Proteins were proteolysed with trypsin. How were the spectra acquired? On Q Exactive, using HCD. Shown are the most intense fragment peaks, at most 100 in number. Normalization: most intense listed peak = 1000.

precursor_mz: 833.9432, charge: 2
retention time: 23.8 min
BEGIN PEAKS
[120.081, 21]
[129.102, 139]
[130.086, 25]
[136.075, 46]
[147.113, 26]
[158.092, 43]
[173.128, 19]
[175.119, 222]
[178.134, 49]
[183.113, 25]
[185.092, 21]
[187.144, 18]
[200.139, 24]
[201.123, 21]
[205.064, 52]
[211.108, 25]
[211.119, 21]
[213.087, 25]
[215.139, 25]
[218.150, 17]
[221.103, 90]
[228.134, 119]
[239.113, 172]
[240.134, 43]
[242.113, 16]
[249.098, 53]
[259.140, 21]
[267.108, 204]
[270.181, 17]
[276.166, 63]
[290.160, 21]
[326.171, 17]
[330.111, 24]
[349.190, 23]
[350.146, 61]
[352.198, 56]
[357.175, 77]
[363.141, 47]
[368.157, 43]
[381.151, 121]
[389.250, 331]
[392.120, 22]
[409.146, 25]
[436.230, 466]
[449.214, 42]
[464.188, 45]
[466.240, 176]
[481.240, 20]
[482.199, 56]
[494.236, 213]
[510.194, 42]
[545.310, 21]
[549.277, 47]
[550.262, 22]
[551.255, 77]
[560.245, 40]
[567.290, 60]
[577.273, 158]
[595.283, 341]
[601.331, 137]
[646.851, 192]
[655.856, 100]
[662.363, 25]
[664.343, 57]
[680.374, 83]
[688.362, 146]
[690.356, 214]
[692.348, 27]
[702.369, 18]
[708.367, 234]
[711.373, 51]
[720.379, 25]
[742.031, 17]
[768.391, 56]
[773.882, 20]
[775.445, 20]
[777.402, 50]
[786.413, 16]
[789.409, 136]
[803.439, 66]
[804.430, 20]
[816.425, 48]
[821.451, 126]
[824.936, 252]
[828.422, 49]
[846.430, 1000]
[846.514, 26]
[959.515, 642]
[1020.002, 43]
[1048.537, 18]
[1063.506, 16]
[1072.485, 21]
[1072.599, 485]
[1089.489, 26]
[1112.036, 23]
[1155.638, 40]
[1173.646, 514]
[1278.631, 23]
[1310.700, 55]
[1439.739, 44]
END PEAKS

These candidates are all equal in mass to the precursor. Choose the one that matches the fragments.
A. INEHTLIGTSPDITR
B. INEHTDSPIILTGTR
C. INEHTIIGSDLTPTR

Option A.

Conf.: very strong
Peaks accounted for: 158.092 -> y1-NH3; 175.119 -> y1; 185.092 -> int SP; 187.144 -> int TL-CO; 200.139 -> a2; 211.108 -> b2-NH3; 211.119 -> int HT-CO; 213.087 -> int PD; 215.139 -> int TL; 221.103 -> int HT-H2O; 228.134 -> b2; 239.113 -> int HT; 249.098 -> int EH-H2O; 259.140 -> y2-NH3; 267.108 -> int EH; 276.166 -> y2; 326.171 -> int PDI; 350.146 -> int EHT-H2O; 352.198 -> int HTL; 357.175 -> b3; 363.141 -> int NEH-H2O; 368.157 -> int EHT; 381.151 -> int NEH; 389.250 -> y3; 466.240 -> a4; 481.240 -> int EHTL; 482.199 -> int NEHT; 494.236 -> b4; 567.290 -> a5; 577.273 -> b5-H2O; 595.283 -> b5; 601.331 -> y5; 646.851 -> y12-H2O^2; 655.856 -> y12^2; 680.374 -> a6; 688.362 -> y6; 690.356 -> b6-H2O; 708.367 -> b6; 711.373 -> y13-H2O^2; 720.379 -> y13^2; 768.391 -> y14-H2O^2; 777.402 -> y14^2; 789.409 -> y7; 803.439 -> b7-H2O; 804.430 -> b7-NH3; 821.451 -> b7; 824.936 -> p-H2O^2; 828.422 -> y8-H2O; 846.430 -> y8; 959.515 -> y9; 1048.537 -> b10-H2O; 1072.599 -> y10; 1155.638 -> y11-H2O; 1173.646 -> y11; 1278.631 -> b12; 1310.700 -> y12; 1439.739 -> y13